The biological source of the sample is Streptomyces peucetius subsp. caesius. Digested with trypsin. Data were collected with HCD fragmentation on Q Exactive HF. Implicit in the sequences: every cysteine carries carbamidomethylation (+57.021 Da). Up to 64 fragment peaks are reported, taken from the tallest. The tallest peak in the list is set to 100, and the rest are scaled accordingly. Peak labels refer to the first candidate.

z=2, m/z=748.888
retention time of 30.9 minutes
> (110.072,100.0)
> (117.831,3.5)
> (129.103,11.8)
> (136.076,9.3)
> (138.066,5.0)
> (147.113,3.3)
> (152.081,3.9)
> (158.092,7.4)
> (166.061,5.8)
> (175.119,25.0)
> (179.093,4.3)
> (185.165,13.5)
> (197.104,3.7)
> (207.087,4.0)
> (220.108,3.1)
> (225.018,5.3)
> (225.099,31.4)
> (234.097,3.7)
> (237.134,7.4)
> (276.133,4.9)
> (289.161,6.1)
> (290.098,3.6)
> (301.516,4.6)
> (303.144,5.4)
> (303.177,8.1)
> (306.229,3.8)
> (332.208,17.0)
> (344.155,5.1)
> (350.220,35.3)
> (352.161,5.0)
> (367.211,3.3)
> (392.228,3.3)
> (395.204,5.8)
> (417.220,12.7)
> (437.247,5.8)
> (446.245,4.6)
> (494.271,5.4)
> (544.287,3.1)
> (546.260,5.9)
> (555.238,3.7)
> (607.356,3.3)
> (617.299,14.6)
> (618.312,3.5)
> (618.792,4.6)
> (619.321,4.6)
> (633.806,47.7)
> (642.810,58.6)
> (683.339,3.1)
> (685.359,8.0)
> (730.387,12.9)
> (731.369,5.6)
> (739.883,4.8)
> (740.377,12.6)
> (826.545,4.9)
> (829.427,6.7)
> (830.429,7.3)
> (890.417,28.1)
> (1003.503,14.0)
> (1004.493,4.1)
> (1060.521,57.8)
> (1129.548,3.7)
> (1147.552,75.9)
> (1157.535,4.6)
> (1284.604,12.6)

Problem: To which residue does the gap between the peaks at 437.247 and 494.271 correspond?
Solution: The gap comes to 57.024. The residue that fits is glycine (G), residue mass 57.021.

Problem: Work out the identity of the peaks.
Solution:
* 175.119 = y1+ +R
* 289.161 = y3+ +GG
* 417.220 = y4+ +Q
* 546.260 = y5+ +E
* 617.299 = y6+ +A
* 730.387 = y7+ +L
* 890.417 = y8+ +C
* 1003.503 = y9+ +L
* 1060.521 = y10+ +G
* 1147.552 = y11+ +S
* 1284.604 = y12+ +H
* 642.810 = y12++
* 350.220 = b3+ +LVH
* 437.247 = b4+ +S
* 494.271 = b5+ +G
* 607.356 = b6+ +L
* 158.092 = y1-NH3+
* 1129.548 = y11-H2O+
* 633.806 = y12-H2O++
* 683.339 = y13-H2O++
* 332.208 = b3-H2O+
* 185.165 = a2+
* 739.883 = parent-H2O++
* 740.377 = parent-NH3++
* 197.104 = int HS-CO
* 207.087 = int HS-H2O
* 225.099 = int HS
* 237.134 = int VH
* 395.204 = int HSGL
* 110.072 = H immonium

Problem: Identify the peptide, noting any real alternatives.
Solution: LVHSGLCLAEQGGR (prob. 0.99)

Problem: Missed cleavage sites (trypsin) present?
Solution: No missed sites.